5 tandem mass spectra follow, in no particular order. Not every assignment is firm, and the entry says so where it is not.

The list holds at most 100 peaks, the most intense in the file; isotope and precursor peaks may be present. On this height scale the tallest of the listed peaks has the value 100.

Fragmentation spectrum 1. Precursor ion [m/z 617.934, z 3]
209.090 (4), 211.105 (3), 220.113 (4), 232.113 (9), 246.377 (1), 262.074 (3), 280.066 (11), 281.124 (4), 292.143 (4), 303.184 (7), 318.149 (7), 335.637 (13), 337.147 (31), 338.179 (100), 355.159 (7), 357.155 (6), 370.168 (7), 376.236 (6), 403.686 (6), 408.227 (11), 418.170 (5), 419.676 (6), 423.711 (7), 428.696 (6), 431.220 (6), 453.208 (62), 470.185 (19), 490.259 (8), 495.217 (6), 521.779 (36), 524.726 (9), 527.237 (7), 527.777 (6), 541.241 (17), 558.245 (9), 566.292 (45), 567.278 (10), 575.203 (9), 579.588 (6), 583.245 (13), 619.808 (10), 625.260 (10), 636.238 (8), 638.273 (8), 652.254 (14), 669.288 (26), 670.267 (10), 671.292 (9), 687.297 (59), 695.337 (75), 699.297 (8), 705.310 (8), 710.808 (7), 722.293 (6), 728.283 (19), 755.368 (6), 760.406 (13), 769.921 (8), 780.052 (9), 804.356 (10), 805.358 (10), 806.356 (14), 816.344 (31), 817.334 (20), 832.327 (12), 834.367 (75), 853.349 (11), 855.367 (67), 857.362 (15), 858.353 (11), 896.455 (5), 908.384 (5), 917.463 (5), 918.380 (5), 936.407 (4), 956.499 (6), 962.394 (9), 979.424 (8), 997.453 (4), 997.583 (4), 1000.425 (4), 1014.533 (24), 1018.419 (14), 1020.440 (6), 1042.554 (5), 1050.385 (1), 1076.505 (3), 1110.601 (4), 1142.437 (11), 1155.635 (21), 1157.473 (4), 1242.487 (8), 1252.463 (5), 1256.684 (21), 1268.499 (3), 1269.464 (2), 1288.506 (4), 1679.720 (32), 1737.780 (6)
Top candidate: EDKDAQFYC[Carbamidomethyl]ELN[Deamidated]YR, near certain, 99%
Theoretical neutral mass: 1850.7781 Da | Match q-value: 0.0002 | Source protein: Cell surface glycoprotein MUC18 (MCAM, P43121) | Species: Homo sapiens | Precursor neutral mass: 1850.780 Da
Fragment ions: 338.179: y2+, 453.208: y3+, 566.292: y4+, 695.337: y5+, 855.367: y6+, 1018.419: y7+, 583.245: y8++, 804.356: y12++, 687.297: b6+, 834.367: b7+, 1157.473: b9+, 419.676: y6-NH3++, 1000.425: y7-H2O+, 638.273: y9-H2O++, 853.349: y13-NH3++, 355.159: b3-H2O+, 470.185: b4-H2O+, 669.288: b6-H2O+, 670.267: b6-NH3+, 335.637: b6-NH3++, 816.344: b7-H2O+, 817.334: b7-NH3+, 979.424: b8-H2O+, 1268.499: b10-H2O+, 1269.464: b10-NH3+

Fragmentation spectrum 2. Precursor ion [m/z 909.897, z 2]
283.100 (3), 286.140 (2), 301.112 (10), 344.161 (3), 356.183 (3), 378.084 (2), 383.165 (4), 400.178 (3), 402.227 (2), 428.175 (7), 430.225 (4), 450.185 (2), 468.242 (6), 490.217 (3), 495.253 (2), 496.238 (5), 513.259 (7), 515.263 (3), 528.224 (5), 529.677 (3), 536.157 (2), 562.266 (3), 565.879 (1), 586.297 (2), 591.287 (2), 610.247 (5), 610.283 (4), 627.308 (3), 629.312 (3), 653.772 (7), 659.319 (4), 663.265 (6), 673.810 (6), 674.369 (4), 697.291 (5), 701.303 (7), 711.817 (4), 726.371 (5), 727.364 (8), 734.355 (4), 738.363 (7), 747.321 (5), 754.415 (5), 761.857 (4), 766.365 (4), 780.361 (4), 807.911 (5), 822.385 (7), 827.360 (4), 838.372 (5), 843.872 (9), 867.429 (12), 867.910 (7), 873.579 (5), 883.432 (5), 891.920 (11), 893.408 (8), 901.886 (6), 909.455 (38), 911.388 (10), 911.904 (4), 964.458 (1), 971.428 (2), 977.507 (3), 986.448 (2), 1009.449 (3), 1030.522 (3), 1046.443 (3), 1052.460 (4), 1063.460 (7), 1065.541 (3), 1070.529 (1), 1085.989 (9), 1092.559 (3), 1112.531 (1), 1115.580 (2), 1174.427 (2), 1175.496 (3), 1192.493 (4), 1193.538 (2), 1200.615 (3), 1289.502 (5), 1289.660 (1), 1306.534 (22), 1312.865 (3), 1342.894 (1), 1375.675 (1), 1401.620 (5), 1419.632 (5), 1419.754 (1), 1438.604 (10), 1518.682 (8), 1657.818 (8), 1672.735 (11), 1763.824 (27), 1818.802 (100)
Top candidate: DGQVINETSQHHD[Dehydrated]DLE, long shot, 15%; alternatively DGQVINETSQHHDD[Dehydrated]LE, long shot, 15%; alternatively something else, likely, 70%
Too few site-determining ions to place the modification firmly.
Precursor neutral mass: 1817.779 Da
Fragment ions, taking the likeliest candidate: 610.247: y5+, 747.321: y6+, 1063.460: y9+, 1192.493: y10+, 1306.534: y11+, 653.772: y11++, 1419.632: y12+, 1518.682: y13+, 301.112: b3+, 400.178: b4+, 513.259: b5+, 627.308: b6+, 673.810: b12++, 1289.502: y11-NH3+, 1401.620: y12-H2O+, 701.303: y12-H2O++, 843.872: y15-NH3++, 283.100: b3-H2O+, 495.253: b5-H2O+, 496.238: b5-NH3+, 610.283: b6-NH3+, 827.360: b15-H2O++, 1818.802: parent+, 490.217: int(SQHH)

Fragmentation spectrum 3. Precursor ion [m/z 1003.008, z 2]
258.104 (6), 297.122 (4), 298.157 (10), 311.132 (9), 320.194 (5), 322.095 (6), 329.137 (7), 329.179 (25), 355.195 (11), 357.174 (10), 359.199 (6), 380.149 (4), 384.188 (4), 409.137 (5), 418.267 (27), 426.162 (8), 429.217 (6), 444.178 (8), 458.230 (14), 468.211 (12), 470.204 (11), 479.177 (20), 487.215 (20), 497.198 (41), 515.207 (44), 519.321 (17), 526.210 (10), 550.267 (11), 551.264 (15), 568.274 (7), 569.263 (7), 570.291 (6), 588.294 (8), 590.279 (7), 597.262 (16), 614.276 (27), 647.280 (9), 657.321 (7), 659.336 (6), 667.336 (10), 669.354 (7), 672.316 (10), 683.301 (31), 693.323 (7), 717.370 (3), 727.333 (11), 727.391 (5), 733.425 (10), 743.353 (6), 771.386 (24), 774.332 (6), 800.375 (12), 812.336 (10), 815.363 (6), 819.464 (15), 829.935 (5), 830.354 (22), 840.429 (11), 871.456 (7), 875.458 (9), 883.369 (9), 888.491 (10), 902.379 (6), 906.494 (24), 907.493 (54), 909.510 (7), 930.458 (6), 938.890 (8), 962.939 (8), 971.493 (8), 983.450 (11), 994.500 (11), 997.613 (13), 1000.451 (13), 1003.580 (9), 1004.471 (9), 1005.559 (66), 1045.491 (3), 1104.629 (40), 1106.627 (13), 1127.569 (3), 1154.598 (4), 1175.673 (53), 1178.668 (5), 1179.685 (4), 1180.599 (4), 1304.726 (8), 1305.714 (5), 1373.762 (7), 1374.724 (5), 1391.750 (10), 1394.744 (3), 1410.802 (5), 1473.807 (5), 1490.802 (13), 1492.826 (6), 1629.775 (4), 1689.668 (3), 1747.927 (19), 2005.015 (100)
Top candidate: EQAN[Deamidated]AVSEAVVSSVNTVATK, near certain, 98%
Theoretical neutral mass: 2004.0011 Da | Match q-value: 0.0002 | Source protein: Gamma-synuclein (SNCG, O76070) | Species: Homo sapiens | Precursor neutral mass: 2004.001 Da
Fragment ions: 418.267: y4+, 519.321: y5+, 819.464: y8+, 906.494: y9+, 1005.559: y10+, 1104.629: y11+, 1175.673: y12+, 1304.726: y13+, 1391.750: y14+, 1490.802: y15+, 1747.927: y18+, 258.104: b2+, 444.178: b4+, 515.207: b5+, 614.276: b6+, 830.354: b8+, 1000.451: b10+, 888.491: y9-H2O+, 1374.724: y14-NH3+, 1473.807: y15-NH3+, 829.935: y17-H2O++, 311.132: b3-H2O+, 426.162: b4-H2O+, 497.198: b5-H2O+, 597.262: b6-NH3+, 683.301: b7-H2O+, 812.336: b8-H2O+, 883.369: b9-H2O+, 983.450: b10-NH3+, 487.215: a5+, 994.500: parent-NH3++, 2005.015: parent+

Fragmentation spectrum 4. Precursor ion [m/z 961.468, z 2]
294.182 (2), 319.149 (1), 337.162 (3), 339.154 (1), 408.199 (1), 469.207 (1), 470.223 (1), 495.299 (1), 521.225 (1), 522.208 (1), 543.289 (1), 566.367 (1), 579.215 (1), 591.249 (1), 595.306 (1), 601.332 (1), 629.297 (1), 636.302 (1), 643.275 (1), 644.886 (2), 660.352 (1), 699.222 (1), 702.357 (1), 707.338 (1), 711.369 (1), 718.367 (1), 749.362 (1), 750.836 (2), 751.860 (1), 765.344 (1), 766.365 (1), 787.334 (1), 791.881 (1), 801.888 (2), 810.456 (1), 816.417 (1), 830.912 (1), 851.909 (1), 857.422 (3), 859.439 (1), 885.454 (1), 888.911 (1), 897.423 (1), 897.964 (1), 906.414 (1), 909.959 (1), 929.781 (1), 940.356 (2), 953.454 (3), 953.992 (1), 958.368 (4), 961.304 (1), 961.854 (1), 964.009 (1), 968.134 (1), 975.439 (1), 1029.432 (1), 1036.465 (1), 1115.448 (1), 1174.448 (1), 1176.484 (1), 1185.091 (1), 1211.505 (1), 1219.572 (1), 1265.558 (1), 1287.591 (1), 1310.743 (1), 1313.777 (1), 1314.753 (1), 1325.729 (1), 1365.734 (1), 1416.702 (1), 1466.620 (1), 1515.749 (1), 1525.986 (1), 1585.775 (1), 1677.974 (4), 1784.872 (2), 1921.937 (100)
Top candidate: HAQAVEELTEQLEQFK plus a sodium ion in place of a proton (+21.982 Da), site not determined, toss-up, 40%; alternatively something else, toss-up, 60%
Precursor neutral mass: 1920.921 Da
Fragment ions: 294.182: y2+, 1585.775: y13+, 857.422: y14++, 1784.872: y15+, 337.162: b3+, 408.199: b4+, 787.334: b7+, 749.362: y12-NH3++, 319.149: b3-H2O+, 1921.937: parent+

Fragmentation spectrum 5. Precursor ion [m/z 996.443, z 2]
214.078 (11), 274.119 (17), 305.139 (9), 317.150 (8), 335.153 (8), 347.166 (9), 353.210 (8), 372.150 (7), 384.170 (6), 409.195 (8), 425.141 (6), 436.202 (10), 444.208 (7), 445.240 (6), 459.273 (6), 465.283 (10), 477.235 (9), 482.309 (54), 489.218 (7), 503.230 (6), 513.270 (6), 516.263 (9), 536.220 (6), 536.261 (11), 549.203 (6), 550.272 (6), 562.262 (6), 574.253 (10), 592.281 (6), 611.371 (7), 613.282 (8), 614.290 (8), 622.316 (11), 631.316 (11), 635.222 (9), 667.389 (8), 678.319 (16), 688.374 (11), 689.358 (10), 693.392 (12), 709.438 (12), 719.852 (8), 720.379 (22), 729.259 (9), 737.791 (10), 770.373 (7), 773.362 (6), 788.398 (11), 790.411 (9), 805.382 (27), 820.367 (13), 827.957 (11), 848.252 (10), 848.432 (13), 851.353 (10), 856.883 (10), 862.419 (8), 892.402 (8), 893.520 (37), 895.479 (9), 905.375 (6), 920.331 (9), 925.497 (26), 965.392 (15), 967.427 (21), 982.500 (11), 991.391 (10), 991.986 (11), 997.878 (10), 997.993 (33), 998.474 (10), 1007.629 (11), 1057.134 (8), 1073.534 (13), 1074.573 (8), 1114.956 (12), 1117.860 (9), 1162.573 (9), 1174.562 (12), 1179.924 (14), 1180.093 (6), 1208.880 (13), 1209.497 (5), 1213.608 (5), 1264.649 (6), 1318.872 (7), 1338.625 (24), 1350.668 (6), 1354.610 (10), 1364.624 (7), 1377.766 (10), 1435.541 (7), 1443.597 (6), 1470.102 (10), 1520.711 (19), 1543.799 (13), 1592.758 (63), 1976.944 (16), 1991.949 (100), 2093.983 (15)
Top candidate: LC[Carbamidomethyl]YVALDFENEMATAASS, likely, 70%; alternatively something else, long shot, 30%
Precursor neutral mass: 1990.871 Da
Fragment ions: 335.153: y4+, 436.202: y5+, 274.119: b2+, 536.261: b4+, 720.379: b6+, 1354.610: b11+, 317.150: y4-H2O+, 409.195: a3+

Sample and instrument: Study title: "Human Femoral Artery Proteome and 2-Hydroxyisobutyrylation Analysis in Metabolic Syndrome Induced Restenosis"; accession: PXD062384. The sample is from Homo sapiens. Proteins were proteolysed with trypsin. Data were collected on timsTOF Pro. These are deconvoluted peaks, so an ion of higher charge, the precursor included, can appear at its 1+ m/z.